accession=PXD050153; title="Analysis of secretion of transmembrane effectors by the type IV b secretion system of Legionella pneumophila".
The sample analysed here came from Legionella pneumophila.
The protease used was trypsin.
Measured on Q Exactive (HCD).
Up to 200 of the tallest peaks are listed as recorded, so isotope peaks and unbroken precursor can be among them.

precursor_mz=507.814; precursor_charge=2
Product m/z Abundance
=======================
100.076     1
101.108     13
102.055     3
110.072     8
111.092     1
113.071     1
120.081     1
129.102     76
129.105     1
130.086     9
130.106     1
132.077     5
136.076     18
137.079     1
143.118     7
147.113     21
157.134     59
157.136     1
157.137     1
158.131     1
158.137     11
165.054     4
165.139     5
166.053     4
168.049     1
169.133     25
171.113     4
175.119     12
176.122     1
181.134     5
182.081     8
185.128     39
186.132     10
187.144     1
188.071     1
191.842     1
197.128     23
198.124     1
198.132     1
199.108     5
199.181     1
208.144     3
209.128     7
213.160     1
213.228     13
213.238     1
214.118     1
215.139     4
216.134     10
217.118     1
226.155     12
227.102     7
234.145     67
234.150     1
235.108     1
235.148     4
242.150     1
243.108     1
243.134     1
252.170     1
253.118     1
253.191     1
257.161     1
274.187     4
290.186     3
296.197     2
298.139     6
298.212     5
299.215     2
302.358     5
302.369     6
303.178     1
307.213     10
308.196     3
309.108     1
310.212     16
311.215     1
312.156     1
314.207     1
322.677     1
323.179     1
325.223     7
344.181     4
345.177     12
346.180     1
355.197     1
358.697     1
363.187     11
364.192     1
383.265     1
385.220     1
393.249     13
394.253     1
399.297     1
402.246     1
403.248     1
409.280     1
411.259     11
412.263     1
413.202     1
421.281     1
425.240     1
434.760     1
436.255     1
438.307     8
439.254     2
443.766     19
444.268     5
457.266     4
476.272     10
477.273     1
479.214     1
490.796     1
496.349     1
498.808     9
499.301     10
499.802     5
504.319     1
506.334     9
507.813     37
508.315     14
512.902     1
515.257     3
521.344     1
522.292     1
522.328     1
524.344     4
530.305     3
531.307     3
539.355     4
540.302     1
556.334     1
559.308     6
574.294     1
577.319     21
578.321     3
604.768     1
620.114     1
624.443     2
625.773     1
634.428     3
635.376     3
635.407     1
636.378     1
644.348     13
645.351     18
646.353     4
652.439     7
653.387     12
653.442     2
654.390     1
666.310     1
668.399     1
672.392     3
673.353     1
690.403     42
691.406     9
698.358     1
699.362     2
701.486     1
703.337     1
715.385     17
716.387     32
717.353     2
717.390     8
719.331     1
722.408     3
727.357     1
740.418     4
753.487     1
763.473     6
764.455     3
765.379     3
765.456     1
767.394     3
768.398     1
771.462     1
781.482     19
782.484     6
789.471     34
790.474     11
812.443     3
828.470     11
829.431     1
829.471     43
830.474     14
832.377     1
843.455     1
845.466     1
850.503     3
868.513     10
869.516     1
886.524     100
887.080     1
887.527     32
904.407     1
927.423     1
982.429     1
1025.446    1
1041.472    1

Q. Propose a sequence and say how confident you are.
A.
1. KPVLTIESK	confident

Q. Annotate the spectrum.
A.
| m/z | ion |
|---|---|
| 101.108 | a1 |
| 102.055 | imm E |
| 129.102 | y1-H2O |
| 130.086 | y1-NH3 |
| 130.106 | y1-H2O iso1 |
| 147.113 | y1 |
| 169.133 | int(PV-CO) |
| 187.144 | int(LT-CO) |
| 197.128 | int(PV) |
| 198.132 | int(PV) iso1 |
| 208.144 | b2-H2O |
| 209.128 | b2-NH3 |
| 213.160 | int(VL) |
| 215.139 | int(LT) |
| 216.134 | y2-H2O |
| 217.118 | y2-NH3 |
| 226.155 | b2 |
| 234.145 | y2 |
| 235.148 | y2 iso1 |
| 243.134 | int(IE) |
| 296.197 | int(VLT-H2O) |
| 307.213 | b3-H2O |
| 308.196 | b3-NH3 |
| 310.212 | int(PVL) |
| 311.215 | int(PVL) iso1 |
| 314.207 | int(VLT) |
| 325.223 | b3 |
| 344.181 | int(TIE) |
| 345.177 | y3-H2O |
| 346.180 | y3-H2O iso1 |
| 363.187 | y3 |
| 364.192 | y3 iso1 |
| 411.259 | int(PVLT) |
| 412.263 | int(PVLT) iso1 |
| 421.281 | b4-NH3 |
| 434.760 | b8++ |
| 438.307 | b4 |
| 443.766 | y8++ |
| 444.268 | y8++ iso1 |
| 457.266 | int(LTIE) |
| 476.272 | y4 |
| 477.273 | y4 iso1 |
| 498.808 | precursor-H2O++ |
| 499.301 | precursor-NH3++ |
| 499.802 | precursor-NH3++ iso1 |
| 507.813 | precursor++ |
| 508.315 | precursor++ iso1 |
| 521.344 | b5-H2O |
| 522.328 | b5-NH3 |
| 524.344 | int(PVLTI) |
| 539.355 | b5 |
| 559.308 | y5-H2O |
| 577.319 | y5 |
| 578.321 | y5 iso1 |
| 624.443 | a6 |
| 634.428 | b6-H2O |
| 635.407 | b6-NH3 |
| 652.439 | b6 |
| 653.387 | int(PVLTIE) |
| 653.442 | b6 iso1 |
| 654.390 | int(PVLTIE) iso1 |
| 672.392 | y6-H2O |
| 690.403 | y6 |
| 691.406 | y6 iso1 |
| 753.487 | a7 |
| 763.473 | b7-H2O |
| 764.455 | b7-NH3 |
| 765.456 | b7-NH3 iso1 |
| 771.462 | y7-H2O |
| 781.482 | b7 |
| 782.484 | b7 iso1 |
| 789.471 | y7 |
| 790.474 | y7 iso1 |
| 850.503 | b8-H2O |
| 868.513 | b8 |
| 869.516 | b8 iso1 |
| 886.524 | y8 |
| 887.527 | y8 iso1 |

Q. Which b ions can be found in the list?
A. b2, b3, b4, b5, b6, b7 and b8.

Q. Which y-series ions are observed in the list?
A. y1, y2, y3, y4, y5, y6, y7 and y8.

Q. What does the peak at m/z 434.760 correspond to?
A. Ion b8++ is the peak at m/z 434.760: the first 8 residues (KPVLTIES), charge 2+.